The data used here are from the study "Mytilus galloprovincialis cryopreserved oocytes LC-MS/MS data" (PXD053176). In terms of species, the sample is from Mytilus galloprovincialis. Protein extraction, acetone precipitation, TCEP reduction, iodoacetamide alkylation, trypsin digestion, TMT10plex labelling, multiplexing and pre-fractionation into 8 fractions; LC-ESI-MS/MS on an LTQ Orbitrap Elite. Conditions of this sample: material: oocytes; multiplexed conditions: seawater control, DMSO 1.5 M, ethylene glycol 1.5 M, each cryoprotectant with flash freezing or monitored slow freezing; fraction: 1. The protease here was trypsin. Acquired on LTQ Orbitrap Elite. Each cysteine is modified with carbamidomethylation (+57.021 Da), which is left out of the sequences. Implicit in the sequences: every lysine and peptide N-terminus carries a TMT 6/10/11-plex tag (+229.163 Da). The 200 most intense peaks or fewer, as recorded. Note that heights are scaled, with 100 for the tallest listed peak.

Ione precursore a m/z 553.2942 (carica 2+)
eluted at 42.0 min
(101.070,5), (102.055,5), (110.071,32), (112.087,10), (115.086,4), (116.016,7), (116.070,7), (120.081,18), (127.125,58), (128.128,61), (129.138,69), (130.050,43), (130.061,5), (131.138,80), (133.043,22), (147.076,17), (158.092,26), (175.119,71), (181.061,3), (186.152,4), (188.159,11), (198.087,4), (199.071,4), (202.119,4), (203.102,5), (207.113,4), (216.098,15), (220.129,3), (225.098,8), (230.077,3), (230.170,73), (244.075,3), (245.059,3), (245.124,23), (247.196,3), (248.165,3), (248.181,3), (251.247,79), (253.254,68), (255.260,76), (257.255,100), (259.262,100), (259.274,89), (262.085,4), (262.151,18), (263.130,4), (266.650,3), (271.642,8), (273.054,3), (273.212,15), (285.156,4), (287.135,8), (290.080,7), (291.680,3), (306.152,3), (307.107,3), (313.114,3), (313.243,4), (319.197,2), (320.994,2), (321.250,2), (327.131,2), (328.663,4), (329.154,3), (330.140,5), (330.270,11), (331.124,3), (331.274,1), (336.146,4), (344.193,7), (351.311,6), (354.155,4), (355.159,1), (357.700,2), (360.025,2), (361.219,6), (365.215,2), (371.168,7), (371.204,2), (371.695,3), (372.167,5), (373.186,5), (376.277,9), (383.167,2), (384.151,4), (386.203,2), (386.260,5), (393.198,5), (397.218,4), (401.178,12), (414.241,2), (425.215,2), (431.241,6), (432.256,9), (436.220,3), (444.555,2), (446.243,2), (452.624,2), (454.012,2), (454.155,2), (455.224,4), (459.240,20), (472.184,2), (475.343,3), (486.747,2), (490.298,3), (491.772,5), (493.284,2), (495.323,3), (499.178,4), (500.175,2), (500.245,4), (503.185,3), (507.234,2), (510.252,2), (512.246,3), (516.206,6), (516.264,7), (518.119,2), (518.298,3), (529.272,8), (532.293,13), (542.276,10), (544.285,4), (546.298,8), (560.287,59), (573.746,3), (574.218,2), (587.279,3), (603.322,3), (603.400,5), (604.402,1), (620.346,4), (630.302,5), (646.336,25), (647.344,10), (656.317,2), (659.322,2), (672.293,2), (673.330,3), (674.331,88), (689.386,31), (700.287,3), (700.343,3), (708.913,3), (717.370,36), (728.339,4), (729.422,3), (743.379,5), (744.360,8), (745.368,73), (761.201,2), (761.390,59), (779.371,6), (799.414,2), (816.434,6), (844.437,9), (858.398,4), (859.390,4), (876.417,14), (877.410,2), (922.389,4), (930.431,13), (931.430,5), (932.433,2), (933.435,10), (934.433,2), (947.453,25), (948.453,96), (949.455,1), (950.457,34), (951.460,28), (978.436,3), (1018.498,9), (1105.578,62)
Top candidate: DNTNAVSR (high)
Formula: C41[13C]4H77N14[15N]O17; Error: +1.1 ppm; Matched intensity: 44%; Backbone bonds with an ion: 7 of 7; Source protein: Palmitoyltransferase (MGAL_10B076720, A0A8B6H590); Residues: 431-438; Taxon: Mytilus galloprovincialis; Measured neutral mass: 1104.574 Da; Residues the ladder does not order: none
Interpreted peaks: y1 175.119; y2 262.151; y3 361.219; y4 432.256; y5 546.298; y7 761.390; b2 459.240; b3 560.287; b4 674.331; b5 745.368; b6 844.437; y1-NH3 158.092; y2-NH3 245.124; y3-NH3 344.193; y5-NH3 529.272; y7-H2O 743.379; y7-NH3 744.360; b3-H2O 542.276; b4-H2O 656.317; b5-NH3 728.339; a2 431.241; a3 532.293; a4 646.336; a5 717.370; precursor-H2O²⁺ 544.285; precursor 1105.578; internal-NAV 285.156; internal-TNA 287.135; internal-NTN 330.140; internal-TNAV 386.203; internal-NTNA 401.178; R-NH3 immonium 112.087; cleaved tag 230.170; reporter ion 127.125; reporter ion 128.128; reporter ion 129.138; reporter ion 131.138; a4 13C 647.344